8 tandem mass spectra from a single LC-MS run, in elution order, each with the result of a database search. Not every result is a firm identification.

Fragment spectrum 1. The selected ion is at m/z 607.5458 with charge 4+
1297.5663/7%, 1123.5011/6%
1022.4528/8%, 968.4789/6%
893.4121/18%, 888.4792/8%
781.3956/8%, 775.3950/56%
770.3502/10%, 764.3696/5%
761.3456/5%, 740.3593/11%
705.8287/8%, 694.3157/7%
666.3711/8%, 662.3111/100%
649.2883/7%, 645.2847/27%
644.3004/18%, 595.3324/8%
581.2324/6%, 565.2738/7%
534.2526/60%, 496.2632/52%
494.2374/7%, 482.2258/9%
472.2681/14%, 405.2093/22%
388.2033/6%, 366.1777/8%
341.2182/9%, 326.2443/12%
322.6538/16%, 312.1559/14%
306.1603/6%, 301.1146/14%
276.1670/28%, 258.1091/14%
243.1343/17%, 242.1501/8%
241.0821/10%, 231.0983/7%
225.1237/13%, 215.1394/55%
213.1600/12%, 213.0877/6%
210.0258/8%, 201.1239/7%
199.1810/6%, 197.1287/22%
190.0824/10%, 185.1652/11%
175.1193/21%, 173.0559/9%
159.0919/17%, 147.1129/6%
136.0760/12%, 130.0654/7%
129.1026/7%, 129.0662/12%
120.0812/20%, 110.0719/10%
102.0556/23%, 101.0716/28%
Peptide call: ELSSTEAQLHDAQELLQEETR - 90%
Annotation: 101.0716 imm(Q), 102.0556 a1, 110.0719 imm(H), 175.1193 y1, 201.1239 int(LS), 213.0877 int(TE-18), 215.1394 a2, 225.1237 b2-18, 231.0983 int(TE), 242.1501 int(QL), 243.1343 b2, 258.1091 int(QE), 276.1670 y2, 312.1559 b3-18, 322.6538 y5-18(2+), 366.1777 int(LHD), 388.2033 y6(2+), 405.2093 y3, 494.2374 int(QLHD), 534.2526 y4, 644.3004 y5-18, 645.2847 y5-17, 662.3111 y5, 705.8287 b13(2+), 761.3456 b14-18(2+), 770.3502 b14(2+), 775.3950 y6, 888.4792 y7

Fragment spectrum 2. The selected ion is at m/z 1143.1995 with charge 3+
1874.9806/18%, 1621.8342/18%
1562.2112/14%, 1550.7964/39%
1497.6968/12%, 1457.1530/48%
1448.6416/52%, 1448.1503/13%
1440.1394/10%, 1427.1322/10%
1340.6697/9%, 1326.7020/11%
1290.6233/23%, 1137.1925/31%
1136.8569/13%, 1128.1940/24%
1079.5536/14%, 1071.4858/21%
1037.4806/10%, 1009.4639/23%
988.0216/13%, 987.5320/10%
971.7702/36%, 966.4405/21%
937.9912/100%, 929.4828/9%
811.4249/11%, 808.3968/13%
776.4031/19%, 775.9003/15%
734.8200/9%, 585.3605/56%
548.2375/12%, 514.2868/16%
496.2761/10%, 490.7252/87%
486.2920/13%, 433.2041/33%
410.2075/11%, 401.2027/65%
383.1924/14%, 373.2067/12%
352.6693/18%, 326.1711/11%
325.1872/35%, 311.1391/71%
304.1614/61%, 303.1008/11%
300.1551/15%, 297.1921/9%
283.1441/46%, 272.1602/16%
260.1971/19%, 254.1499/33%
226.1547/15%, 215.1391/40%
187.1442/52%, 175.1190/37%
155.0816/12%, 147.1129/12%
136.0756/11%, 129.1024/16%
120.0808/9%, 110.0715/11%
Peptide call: TLGEIPTYGLAGNREEQEELMDFERDEER at M+1 - 90%
Annotation: 120.0808 imm(F), 136.0756 imm(Y), 175.1190 y1, 187.1442 a2, 215.1391 b2, 254.1499 b3-18, 272.1602 b3, 300.1551 int(LGE), 304.1614 y2, 352.6693 y5(2+), 373.2067 a4, 383.1924 b4-18, 401.2027 b4, 433.2041 y3, 486.2920 a5, 490.7252 y7(2+), 496.2761 b5-18, 514.2868 b5, 734.8200 y11(2+), 1071.4858 y27(3+), 1136.8569 parent-18(3+), 1137.1925 parent-17(3+), 1448.1503 y24-18(2+), 1448.6416 y24-17(2+), 1457.1530 y24(2+), 1497.6968 b26(2+), 1562.2112 b27(2+)

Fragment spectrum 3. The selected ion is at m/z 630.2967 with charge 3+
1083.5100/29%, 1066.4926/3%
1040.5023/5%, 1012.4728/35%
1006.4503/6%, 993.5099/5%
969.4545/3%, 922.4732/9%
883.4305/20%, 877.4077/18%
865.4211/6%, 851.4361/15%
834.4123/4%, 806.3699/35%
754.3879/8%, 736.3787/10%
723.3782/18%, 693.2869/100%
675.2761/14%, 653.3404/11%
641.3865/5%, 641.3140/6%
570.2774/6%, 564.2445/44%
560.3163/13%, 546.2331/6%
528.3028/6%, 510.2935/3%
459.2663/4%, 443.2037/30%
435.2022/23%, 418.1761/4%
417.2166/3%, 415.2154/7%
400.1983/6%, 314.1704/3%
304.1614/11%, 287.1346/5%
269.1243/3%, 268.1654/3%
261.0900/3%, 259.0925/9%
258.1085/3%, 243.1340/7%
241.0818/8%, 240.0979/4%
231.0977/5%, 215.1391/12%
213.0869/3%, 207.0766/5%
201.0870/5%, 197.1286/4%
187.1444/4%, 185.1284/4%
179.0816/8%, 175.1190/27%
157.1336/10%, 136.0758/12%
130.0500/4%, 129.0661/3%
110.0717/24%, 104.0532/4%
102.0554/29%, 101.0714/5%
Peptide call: (+43.01)-YVHPLTEEAIEEMER - 99%
Annotation: 102.0554 imm(E), 104.0532 imm(M), 110.0717 imm(H), 136.0758 imm(Y), 157.1336 int(AI-28), 175.1190 y1, 179.0816 a1, 185.1284 int(AI), 187.1444 int(LT-28), 197.1286 int(LT-18), 201.0870 int(EA), 207.0766 b1, 213.0869 int(TE-18), 215.1391 int(LT), 231.0977 int(TE), 241.0818 int(EE-18), 243.1340 int(IE), 259.0925 int(EE), 261.0900 int(EM), 287.1346 y2-17, 304.1614 y2, 314.1704 int(EAI), 418.1761 y3-17, 435.2022 y3, 443.2037 b3, 546.2331 y4-18, 564.2445 y4, 570.2774 int(PLTEE), 641.3140 int(PLTEEA), 653.3404 b5, 675.2761 y5-18, 693.2869 y5, 736.3787 b6-18, 754.3879 b6, 806.3699 y6, 865.4211 b7-18, 877.4077 y7, 883.4305 b7, 1006.4503 y8, 1012.4728 b8, 1083.5100 b9

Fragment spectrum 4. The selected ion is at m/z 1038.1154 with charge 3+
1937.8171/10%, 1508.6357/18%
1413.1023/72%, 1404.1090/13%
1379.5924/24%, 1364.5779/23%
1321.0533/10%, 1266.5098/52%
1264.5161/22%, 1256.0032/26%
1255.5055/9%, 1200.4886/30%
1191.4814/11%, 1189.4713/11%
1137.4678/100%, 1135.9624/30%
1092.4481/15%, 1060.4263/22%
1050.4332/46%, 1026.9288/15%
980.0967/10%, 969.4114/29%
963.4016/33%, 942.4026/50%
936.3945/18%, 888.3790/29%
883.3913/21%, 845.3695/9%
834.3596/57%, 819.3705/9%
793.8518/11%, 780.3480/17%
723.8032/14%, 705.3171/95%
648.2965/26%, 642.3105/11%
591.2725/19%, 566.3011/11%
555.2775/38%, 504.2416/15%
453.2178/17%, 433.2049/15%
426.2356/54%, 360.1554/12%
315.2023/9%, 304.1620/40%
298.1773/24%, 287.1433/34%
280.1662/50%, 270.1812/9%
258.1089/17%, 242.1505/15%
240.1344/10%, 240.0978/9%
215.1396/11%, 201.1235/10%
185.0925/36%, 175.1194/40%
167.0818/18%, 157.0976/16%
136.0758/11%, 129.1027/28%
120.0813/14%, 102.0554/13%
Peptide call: (+43.01)-MLPSLQESMDGDEKELESSEEGGSAEER - 99%
Annotation: 102.0554 imm(E), 157.0976 int(PS-28), 167.0818 int(PS-18), 175.1194 y1, 185.0925 int(PS), 201.1235 int(SL), 240.0978 int(QE-18), 242.1505 int(LQ), 258.1089 int(QE), 280.1662 int(LPS-18), 298.1773 int(LPS), 304.1620 y2, 426.2356 int(PSLQ), 433.2049 y3, 504.2416 y4, 555.2775 int(PSLQE), 591.2725 y5, 642.3105 int(PSLQES), 648.2965 y6, 705.3171 y7, 793.8518 b14-18(2+), 834.3596 y8, 883.3913 y16(2+), 942.4026 y26(3+), 963.4016 y9, 969.4114 y18(2+), 980.0967 y27(3+), 1026.9288 y19(2+), 1050.4332 y10, 1092.4481 y20(2+), 1135.9624 y21(2+), 1137.4678 y11, 1191.4814 y22-18(2+), 1200.4886 y22(2+), 1255.5055 y23-18(2+), 1256.0032 y23-17(2+), 1264.5161 y23(2+), 1266.5098 y12, 1321.0533 y24(2+), 1364.5779 y25(2+), 1379.5924 y13, 1413.1023 y26(2+), 1508.6357 y14, 1937.8171 y18

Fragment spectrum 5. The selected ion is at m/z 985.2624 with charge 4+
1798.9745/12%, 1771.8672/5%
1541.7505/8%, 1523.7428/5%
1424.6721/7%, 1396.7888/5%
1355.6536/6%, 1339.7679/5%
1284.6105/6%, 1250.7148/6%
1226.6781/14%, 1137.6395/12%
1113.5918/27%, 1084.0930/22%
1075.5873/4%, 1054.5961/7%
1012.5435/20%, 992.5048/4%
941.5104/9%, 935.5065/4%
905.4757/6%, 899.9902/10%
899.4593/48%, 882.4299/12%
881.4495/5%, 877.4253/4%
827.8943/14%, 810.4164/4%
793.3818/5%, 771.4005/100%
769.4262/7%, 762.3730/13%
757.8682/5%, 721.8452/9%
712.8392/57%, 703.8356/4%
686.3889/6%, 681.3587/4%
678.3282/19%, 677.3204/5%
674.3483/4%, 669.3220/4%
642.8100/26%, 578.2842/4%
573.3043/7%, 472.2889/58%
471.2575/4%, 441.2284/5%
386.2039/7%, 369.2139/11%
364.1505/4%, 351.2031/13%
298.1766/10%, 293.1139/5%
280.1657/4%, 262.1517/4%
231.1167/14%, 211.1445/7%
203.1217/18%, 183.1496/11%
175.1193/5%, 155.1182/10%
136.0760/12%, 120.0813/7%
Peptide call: VMPPPKLDQESYEASVPISAPAGSFLLTIQPSDPISR - 90%
Annotation: 120.0813 imm(F), 136.0760 imm(Y), 175.1193 y1, 183.1496 int(PI-28), 203.1217 a2, 211.1445 int(PI), 231.1167 b2, 262.1517 y2, 280.1657 int(PIS-18), 293.1139 int(YE), 298.1766 int(PIS), 364.1505 int(YEA), 369.2139 int(PISA), 386.2039 y7(2+), 441.2284 y8-18(2+), 472.2889 y4, 573.3043 int(PAGSFL), 674.3483 y6, 757.8682 b13(2+), 771.4005 y7, 793.3818 b14(2+), 827.8943 b15-18(2+), 877.4253 b16-18(2+), 881.4495 y8-18, 882.4299 y8-17, 899.4593 y8, 899.9902 y17(2+), 935.5065 y18(2+), 1012.5435 y9, 1075.5873 y21-17(2+), 1084.0930 y21(2+), 1113.5918 y10, 1226.6781 y11, 1339.7679 y12, 1771.8672 b16, 1798.9745 y17

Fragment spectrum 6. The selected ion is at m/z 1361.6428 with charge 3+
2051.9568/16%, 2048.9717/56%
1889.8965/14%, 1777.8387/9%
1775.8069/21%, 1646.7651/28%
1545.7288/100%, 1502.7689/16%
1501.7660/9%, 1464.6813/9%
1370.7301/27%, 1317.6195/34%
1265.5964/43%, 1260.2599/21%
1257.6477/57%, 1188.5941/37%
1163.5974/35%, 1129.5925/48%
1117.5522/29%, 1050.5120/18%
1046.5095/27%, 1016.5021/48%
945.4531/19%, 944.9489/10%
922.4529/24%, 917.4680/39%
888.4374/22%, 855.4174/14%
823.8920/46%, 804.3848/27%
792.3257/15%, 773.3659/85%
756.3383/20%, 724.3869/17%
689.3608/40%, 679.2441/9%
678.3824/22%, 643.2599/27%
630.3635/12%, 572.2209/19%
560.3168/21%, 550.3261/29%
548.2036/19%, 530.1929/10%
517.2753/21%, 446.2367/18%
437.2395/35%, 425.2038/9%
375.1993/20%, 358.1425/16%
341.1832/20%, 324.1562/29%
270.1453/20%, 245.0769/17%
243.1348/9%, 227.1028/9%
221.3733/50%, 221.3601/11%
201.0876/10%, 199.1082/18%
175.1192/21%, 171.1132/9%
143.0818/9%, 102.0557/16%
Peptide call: VSTPPELLQ(+0.98)EDQLGEDELAELETPMEAAELDEQREK - 50% / VSTPPELLQEDQ(+0.98)LGEDELAELETPMEAAELDEQREK - 35% / VSTPPELLQEDQLGEDELAELETPMEAAELDEQREK at M+1 - 5%
Annotation (first sequence): 102.0557 imm(E), 143.0818 int(AA), 171.1132 int(LG), 199.1082 int(TP), 201.0876 int(AE), 227.1028 int(PE), 243.1348 int(EL), 245.0769 int(ED), 270.1453 b3-18, 324.1562 int(PPE), 358.1425 int(PME), 425.2038 int(TPPE), 437.2395 int(PPEL), 550.3261 int(PPELL), 560.3168 y4, 689.3608 y5, 724.3869 b7, 773.3659 y13(2+), 804.3848 y6, 823.8920 y14(2+), 917.4680 y7, 944.9489 y16(2+), 945.4531 y16(2+) M+1, 1046.5095 y8, 1117.5522 y9, 1188.5941 y10, 1317.6195 y11, 1545.7288 y13, 1646.7651 y14, 1775.8069 y15, 1889.8965 y33-17(2+), 2048.9717 b19-17

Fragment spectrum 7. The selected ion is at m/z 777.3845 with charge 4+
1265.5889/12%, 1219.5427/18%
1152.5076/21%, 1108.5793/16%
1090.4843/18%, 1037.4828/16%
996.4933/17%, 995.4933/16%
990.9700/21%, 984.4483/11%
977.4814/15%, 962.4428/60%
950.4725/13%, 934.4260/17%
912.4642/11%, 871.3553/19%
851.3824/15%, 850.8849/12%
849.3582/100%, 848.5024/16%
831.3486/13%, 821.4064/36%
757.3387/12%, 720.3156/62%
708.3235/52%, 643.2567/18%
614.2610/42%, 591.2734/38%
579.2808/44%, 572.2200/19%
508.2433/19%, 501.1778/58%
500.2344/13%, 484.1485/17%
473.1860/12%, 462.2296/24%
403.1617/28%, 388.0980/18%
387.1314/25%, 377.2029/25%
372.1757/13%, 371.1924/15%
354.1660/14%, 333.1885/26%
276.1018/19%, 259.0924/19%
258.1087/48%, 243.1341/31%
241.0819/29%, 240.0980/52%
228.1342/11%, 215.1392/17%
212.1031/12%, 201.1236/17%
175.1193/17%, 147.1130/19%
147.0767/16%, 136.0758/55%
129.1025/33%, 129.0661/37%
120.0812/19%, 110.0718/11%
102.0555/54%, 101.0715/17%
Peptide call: EQYILHQTLLEESKEIDSELEAMTEK - 99%
Annotation: 101.0715 imm(Q), 102.0555 a1, 110.0718 imm(H), 129.1025 y1-18, 136.0758 imm(Y), 147.1130 y1, 240.0980 b2-18, 241.0819 b2-17, 258.1087 b2, 354.1660 int(LEE-18), 372.1757 int(LEE), 377.2029 y3, 403.1617 b3-18, 508.2433 y4, 579.2808 y5, 708.3235 y6, 821.4064 y7, 912.4642 b7, 934.4260 y16(2+), 950.4725 y24(3+), 990.9700 y17(2+), 995.4933 b8-18, 996.4933 b8-18 M+1, 1037.4828 y9, 1108.5793 b9-18, 1152.5076 y10, 1265.5889 y11

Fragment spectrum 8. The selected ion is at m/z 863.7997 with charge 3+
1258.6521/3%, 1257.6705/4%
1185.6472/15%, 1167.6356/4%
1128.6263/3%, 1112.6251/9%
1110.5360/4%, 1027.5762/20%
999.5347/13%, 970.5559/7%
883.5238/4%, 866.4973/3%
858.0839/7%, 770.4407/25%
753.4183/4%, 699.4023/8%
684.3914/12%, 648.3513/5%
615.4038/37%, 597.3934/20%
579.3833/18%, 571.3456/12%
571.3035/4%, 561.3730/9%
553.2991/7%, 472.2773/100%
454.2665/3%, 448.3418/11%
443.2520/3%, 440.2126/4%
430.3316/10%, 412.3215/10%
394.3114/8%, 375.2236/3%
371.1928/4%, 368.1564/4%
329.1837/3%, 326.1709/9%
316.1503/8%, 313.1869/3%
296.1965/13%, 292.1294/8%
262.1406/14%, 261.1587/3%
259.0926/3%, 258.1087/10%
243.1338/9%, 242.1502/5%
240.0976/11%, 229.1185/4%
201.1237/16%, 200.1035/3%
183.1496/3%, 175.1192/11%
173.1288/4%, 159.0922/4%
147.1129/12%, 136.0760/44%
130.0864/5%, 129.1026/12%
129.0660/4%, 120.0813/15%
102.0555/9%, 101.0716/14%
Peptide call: LSLEQLSLDLYQGTGSLAQVPLDK at M+1 - 90%
Annotation: 101.0716 imm(Q), 102.0555 imm(E), 129.1026 y1-18, 130.0864 y1-17, 136.0760 imm(Y), 147.1129 y1, 173.1288 a2, 200.1035 int(AQ), 201.1237 b2, 229.1185 int(LD), 240.0976 int(EQ-18), 242.1502 int(QL), 243.1338 int(LE), 258.1087 int(EQ), 262.1406 y2, 292.1294 int(YQ), 296.1965 b3-18, 313.1869 int(LAQ), 316.1503 int(SLD), 326.1709 int(PLD), 329.1837 int(QLS), 371.1928 int(LEQ), 375.2236 y3, 443.2520 b4, 454.2665 y4-18, 472.2773 y4, 553.2991 b5-18, 571.3035 b5, 571.3456 y5, 648.3513 y13-18(2+), 684.3914 b6, 699.4023 y6, 753.4183 b7-18, 770.4407 y7, 866.4973 b8-18, 883.5238 y8, 970.5559 y9, 999.5347 b9, 1027.5762 y10, 1112.6251 b10, 1128.6263 y11, 1167.6356 y12-18, 1185.6472 y12, 1257.6705 b11-18, 1258.6521 b11-17

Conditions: The biological material was derived from Homo sapiens. Sample details: material: kidney tissue; method: LC-MS/MS, Q Exactive HF. The proteins were cleaved with trypsin. The fragments were produced by HCD.